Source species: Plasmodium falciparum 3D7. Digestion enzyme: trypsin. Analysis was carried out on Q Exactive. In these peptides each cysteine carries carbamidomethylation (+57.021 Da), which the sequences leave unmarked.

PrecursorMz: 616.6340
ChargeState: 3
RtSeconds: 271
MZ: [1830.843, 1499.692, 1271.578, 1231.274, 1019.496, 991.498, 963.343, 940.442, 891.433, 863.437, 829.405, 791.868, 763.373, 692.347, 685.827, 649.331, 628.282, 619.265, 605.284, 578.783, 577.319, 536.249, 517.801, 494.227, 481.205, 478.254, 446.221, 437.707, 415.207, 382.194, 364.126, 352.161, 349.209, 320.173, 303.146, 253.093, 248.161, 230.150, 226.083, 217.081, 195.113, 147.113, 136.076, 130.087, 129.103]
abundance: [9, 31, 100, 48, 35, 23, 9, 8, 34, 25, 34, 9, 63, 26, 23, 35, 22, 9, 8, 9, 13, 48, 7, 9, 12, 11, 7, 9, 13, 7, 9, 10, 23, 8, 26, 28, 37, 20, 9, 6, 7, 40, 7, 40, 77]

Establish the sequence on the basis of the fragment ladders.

The precursor has m/z 616.6340 and charge 3+, which gives a neutral mass of 1846.880 Da.

y-ion series, C-terminus onward, starting at 19.018 (water plus a proton):
y1 147.113: +128.095 = K
y2 248.161: +101.048 = T
y3 349.209: +101.048 = T
y4 478.254: +129.045 = E
y5 577.319: +99.065 = V
y6 692.347: +115.028 = D
y7 829.405: +137.058 = H
Difference between MH+ and the last y ion: 1018.48 = a gap, left open

For the b series, read from the N-terminus and start from a proton (1.007):
b2 320.173: +319.166 = possibly R + Y (order not shown)
b4 536.249: +216.076 = possibly D + T, or E + S (order not shown)
b5 649.331: +113.082 = L/I
b6 763.373: +114.042 = N
b7 891.433: +128.060 = Q
b8 1019.496: +128.063 = Q
b10 1271.578: +252.082 = possibly D + H (order not shown)
b12 1499.692: +228.114 = possibly D + L/I, or E + V (order not shown)
Gap from the last b ion to MH+ - H2O: 330.18 = a gap, left open

Partial sequence: [gap 319.166][gap 216.076]LNQQHDVETTK. Each L may be isoleucine.

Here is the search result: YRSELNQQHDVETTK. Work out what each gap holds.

319.166: YR, 319.164 by calculation
216.076: SE, 216.075 by calculation
The peptide's calculated mass is 1846.881 Da.

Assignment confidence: 99%
Assigned peaks:
- y1 +K, 147.113
- y2 +T, 248.161
- y3 +T, 349.209
- y4 +E, 478.254
- y5 +V, 577.319
- y6 +D, 692.347
- y7 +H, 829.405
- y7++, 415.207
- b2 +YR, 320.173
- b4 +SE, 536.249
- b5 +L, 649.331
- b6 +N, 763.373
- b6++, 382.194
- b7 +Q, 891.433
- b7++, 446.221
- b8 +Q, 1019.496
- b9++ +H, 578.783
- b10 +D, 1271.578
- b11++ +V, 685.827
- b12 +E, 1499.692
- y1-H2O, 129.103
- y1-NH3, 130.087
- y2-H2O, 230.150
- y8-NH3, 940.442
- b2-NH3, 303.146
- b7-NH3++, 437.707
- b13-H2O++, 791.868
- a7, 863.437
- a8, 991.498
- internal SE, 217.081
- internal HD, 253.093
- internal HDV, 352.161
- internal HDVE, 481.205
- Y immonium, 136.076